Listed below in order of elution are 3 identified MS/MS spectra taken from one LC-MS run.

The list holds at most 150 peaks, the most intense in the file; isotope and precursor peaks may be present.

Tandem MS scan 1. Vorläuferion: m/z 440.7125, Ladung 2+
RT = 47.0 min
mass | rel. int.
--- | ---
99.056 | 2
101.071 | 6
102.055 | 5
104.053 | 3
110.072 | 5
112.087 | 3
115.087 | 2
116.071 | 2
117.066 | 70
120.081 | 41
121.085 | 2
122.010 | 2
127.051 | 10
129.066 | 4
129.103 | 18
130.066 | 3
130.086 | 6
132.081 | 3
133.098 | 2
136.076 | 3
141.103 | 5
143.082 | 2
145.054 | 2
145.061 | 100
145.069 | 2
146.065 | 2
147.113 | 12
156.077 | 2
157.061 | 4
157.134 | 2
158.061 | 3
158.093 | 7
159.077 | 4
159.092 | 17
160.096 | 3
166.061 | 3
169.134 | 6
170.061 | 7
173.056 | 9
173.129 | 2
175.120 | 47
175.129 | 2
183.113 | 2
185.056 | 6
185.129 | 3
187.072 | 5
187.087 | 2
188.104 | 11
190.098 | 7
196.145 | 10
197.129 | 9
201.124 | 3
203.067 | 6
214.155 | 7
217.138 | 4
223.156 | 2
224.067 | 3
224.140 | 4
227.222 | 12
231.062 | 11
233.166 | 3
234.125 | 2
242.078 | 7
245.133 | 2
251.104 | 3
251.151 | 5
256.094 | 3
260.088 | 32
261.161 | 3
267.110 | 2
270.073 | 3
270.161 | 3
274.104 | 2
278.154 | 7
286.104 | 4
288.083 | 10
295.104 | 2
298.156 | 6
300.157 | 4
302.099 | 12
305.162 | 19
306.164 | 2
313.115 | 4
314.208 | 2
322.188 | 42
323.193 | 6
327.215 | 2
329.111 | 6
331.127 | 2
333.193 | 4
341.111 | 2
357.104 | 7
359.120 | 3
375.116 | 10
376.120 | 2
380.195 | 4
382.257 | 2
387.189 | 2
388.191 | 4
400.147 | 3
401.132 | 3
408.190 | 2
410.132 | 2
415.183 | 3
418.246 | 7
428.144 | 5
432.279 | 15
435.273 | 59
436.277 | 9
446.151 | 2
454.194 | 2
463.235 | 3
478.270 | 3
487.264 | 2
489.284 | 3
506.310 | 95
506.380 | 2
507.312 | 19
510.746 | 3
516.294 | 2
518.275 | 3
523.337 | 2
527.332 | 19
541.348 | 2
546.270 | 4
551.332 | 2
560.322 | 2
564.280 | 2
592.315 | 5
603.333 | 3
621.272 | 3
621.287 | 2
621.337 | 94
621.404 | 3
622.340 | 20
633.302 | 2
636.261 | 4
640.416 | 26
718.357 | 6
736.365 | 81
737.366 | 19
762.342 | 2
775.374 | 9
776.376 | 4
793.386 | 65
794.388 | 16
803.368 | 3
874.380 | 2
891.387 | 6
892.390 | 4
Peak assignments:
ion	m/z
Imm-R-NH3	112.087
a2	117.066
Imm-F	120.081
Imm-F M+1	121.085
b2-H2O	127.051
b2	145.061
b2 M+1	146.065
AL-CO internal	157.134
y1-NH3	158.093
DA-CO internal	159.077
GD internal	173.056
y1	175.120
AL internal	185.129
DA internal	187.072
DD-CO internal	203.067
DD internal	231.062
LF-CO internal	233.166
b3-H2O	242.078
b3	260.088
LF internal	261.161
GDD internal	288.083
DAL internal	300.157
DDA internal	302.099
y2-NH3	305.162
y2-NH3 M+1	306.164
y2	322.188
y2 M+1	323.193
b4-H2O	357.104
GDDA internal	359.120
b4	375.116
b4 M+1	376.120
y7-H2O^2+	388.191
DDAL internal	415.183
y3-NH3	418.246
b5-H2O	428.144
y3	435.273
y3 M+1	436.277
b5	446.151
y4-NH3	489.284
y4	506.310
y4 M+1	507.312
y5	621.337
y5 M+1	622.340
y6-H2O	718.357
y6	736.365
y6 M+1	737.366
y7-H2O	775.374
y7-H2O M+1	776.376
y7	793.386
y7 M+1	794.388
Putative IDs: {"SGDDALFR": "almost certain, 99%"}
Precursor mass error: +2.0 ppm | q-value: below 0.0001

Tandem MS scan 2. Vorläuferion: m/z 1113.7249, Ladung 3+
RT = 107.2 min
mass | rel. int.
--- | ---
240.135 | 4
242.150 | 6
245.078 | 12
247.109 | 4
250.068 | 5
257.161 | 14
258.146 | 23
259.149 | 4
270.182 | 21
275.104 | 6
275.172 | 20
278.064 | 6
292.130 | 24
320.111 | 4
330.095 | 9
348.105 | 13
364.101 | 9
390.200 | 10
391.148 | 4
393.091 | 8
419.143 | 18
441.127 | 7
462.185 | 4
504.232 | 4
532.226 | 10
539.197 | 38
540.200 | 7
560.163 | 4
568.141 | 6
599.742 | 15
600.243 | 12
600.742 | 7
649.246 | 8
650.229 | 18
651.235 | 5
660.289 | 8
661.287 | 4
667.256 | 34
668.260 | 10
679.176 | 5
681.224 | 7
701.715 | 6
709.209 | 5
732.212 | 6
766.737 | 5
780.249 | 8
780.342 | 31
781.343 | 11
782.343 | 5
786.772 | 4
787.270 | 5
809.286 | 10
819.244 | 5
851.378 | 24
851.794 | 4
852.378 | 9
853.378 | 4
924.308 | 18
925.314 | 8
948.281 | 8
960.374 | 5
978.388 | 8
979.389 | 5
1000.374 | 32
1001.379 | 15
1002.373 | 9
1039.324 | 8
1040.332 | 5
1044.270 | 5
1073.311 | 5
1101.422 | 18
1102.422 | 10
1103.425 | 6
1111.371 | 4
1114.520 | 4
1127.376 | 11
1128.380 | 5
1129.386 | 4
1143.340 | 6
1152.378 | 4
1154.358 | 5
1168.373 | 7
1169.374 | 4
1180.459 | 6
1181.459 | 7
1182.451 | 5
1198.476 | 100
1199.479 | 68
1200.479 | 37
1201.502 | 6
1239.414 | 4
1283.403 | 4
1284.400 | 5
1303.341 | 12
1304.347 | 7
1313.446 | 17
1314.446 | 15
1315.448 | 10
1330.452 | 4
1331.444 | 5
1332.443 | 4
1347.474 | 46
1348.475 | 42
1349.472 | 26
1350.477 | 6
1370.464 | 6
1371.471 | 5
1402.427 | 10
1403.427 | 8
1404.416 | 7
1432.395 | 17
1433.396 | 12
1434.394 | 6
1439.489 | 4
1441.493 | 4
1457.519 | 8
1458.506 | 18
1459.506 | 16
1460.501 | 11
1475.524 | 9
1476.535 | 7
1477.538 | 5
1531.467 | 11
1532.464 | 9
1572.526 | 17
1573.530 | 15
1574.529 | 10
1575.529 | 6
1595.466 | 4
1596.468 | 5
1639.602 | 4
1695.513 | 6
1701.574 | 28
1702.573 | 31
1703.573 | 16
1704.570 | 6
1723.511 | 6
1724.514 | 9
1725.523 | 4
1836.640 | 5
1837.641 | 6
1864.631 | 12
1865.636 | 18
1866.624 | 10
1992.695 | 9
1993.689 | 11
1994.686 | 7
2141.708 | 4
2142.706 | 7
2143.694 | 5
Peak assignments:
ion	m/z
LQ internal	242.150
DE internal	245.078
QC[+45.9877]-CO internal	250.068
y2-H2O	257.161
y2-NH3	258.146
y2-NH3 M+1	259.149
b3	270.182
y2	275.172
QC[+45.9877] internal	278.064
YQ internal	292.130
C[+45.9877]PT-H2O internal	330.095
C[+45.9877]PT internal	348.105
VC[+45.9877]D internal	364.101
y3	390.200
LQC[+45.9877] internal	391.148
QC[+45.9877]D internal	393.091
PTC[+45.9877]A internal	419.143
YQC[+45.9877] internal	441.127
C[+45.9877]ALQ internal	462.185
PTC[+45.9877]AL internal	532.226
y4	539.197
y4 M+1	540.200
y10^2+	599.742
y10^2+ M+1	600.243
y10^2+ M+2	600.742
y5-H2O	649.246
y5-NH3	650.229
y5-NH3 M+1	651.235
PTC[+45.9877]ALQ internal	660.289
PTC[+45.9877]ALQ internal M+1	661.287
y5	667.256
y5 M+1	668.260
y6	780.342
y6 M+1	781.343
y6 M+2	782.343
b15^2+	786.772
b15^2+ M+1	787.270
y7	851.378
y7 M+1	852.378
y7 M+2	853.378
b9-H2O	960.374
b9	978.388
b9 M+1	979.389
y8	1000.374
y8 M+1	1001.379
y9	1101.422
y9 M+1	1102.422
y9 M+2	1103.425
b20-NH3^2+	1111.371
b10	1127.376
b10 M+1	1128.380
b10 M+2	1129.386
y10-H2O	1180.459
y10-NH3	1181.459
y10	1198.476
y10 M+1	1199.479
y10 M+2	1200.479
b12	1313.446
b12 M+1	1314.446
b12 M+2	1315.448
y11-NH3	1330.452
y11	1347.474
y11 M+1	1348.475
y11 M+2	1349.472
y11 M+3	1350.477
b13	1370.464
b13 M+1	1371.471
b14-H2O	1439.489
y12-NH3	1458.506
y12-NH3 M+1	1459.506
y12-NH3 M+2	1460.501
y12	1475.524
y12 M+1	1476.535
y12 M+2	1477.538
b15	1572.526
b15 M+1	1573.530
b15 M+2	1574.529
b15 M+3	1575.529
b16	1701.574
b16 M+1	1702.573
b16 M+2	1703.573
b16 M+3	1704.570
a17	1836.640
a17 M+1	1837.641
b17	1864.631
y15-NH3	1865.636
y15-NH3 M+1	1866.624
b18	1992.695
b18 M+1	1993.689
b18 M+2	1994.686
b19	2141.708
b19 M+1	2142.706
b19 M+2	2143.694
Putative IDs: {"AVVC[+45.9877]DGYSHC[+45.9877]ADGSDEYQC[+45.9877]PTC[+45.9877]ALQC[+45.9877]DQK": "highly likely, 90%"}

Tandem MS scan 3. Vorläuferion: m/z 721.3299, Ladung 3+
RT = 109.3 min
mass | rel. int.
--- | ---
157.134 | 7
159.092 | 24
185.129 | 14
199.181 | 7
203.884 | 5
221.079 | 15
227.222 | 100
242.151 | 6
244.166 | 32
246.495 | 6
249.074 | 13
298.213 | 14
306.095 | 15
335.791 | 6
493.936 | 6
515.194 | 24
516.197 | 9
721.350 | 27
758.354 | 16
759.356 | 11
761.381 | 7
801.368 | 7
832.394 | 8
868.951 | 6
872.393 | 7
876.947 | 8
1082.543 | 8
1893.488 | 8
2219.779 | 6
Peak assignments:
ion	m/z
Imm-W	159.092
a2	221.079
GIA internal	242.151
y2	244.166
b2	249.074
b3	306.095
PNGMD internal	515.194
PNGMD internal M+1	516.197
y7	758.354
y7 M+1	759.356
y8	872.393
Putative IDs: {"C[+45.9877]VGIAEIDGSIWNPNGMDPK": "highly likely, 90%"}

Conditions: Biological source: Danio rerio. Anti-GFP agarose immunoprecipitation from oocyte or embryo lysates, on-bead tryptic digestion; nanoLC (PepMap C18, 120 min gradient) on Orbitrap Exploris 480 or Orbitrap Eclipse with FAIMS, data-dependent acquisition. Digestion protease: trypsin. The fragments were produced by HCD.